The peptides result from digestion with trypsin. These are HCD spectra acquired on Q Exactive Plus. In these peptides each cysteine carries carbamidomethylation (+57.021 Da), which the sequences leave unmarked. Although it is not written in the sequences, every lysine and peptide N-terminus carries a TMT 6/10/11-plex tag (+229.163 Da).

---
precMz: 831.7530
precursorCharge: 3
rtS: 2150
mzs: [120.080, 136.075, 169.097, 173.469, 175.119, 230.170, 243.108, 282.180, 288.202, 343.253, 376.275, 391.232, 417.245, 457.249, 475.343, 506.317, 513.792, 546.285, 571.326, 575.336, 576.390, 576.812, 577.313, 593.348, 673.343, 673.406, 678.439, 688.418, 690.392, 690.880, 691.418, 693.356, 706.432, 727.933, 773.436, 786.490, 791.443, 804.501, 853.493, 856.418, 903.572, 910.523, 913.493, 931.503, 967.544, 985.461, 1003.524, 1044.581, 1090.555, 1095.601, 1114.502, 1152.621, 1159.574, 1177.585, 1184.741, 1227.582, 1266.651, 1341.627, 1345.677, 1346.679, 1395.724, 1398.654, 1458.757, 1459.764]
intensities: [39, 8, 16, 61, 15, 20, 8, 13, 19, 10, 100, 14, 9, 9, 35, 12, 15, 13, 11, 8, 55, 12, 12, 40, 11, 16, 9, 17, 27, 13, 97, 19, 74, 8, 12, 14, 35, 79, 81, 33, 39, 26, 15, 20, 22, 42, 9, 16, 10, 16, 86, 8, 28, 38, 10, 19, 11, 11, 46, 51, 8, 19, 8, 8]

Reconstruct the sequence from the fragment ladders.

For the precursor at m/z 831.7530 in charge state 3+, the neutral mass is 2492.237 Da.

y ions in order from the C-terminus, measured from water plus a proton (19.018):
y1 175.119: +156.101 = R
y2 288.202: +113.083 = L/I
y3 417.245: +129.043 = E
y4 546.285: +129.040 = E
y5 693.356: +147.071 = F
y6 856.418: +163.062 = Y
y7 985.461: +129.043 = E
y8 1114.502: +129.041 = E
y9 1227.582: +113.080 = L/I
y10 1341.627: +114.045 = N
y11 1398.654: +57.027 = G
Spacing between the final y ion and MH+: 1094.59 = a gap of unknown composition

With a proton (1.007) as the starting point, the b ladder from the N-terminus reads:
b1 343.253: +342.246 = L/I with the terminal +229.16
b2 506.317: +163.064 = Y
b3 593.348: +87.031 = S
b4 706.432: +113.084 = L/I
b5 853.493: +147.061 = F
b6 910.523: +57.030 = G
b7 967.544: +57.021 = G
b8 1095.601: +128.057 = Q
b9 1152.621: +57.020 = G

The sequence assigned to this spectrum is IYSIFGGQGNIEEYFEELR, and its computed mass is 2492.243 Da. Telling L from I takes more than these masses.

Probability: 0.99
Ion assignments: [(120.080, "Imm-F"), (136.075, "Imm-Y"), (175.119, "y1"), (230.170, "tag ion"), (243.108, "int. GGQ"), (288.202, "y2"), (343.253, "b1"), (417.245, "y3"), (506.317, "b2"), (546.285, "y4"), (575.336, "b3-18"), (593.348, "b3"), (678.439, "a4"), (688.418, "b4-18"), (693.356, "y5"), (706.432, "b4"), (853.493, "b5"), (856.418, "y6"), (910.523, "b6"), (967.544, "b7"), (985.461, "y7"), (1095.601, "b8"), (1114.502, "y8"), (1152.621, "b9"), (1227.582, "y9"), (1341.627, "y10"), (1398.654, "y11")]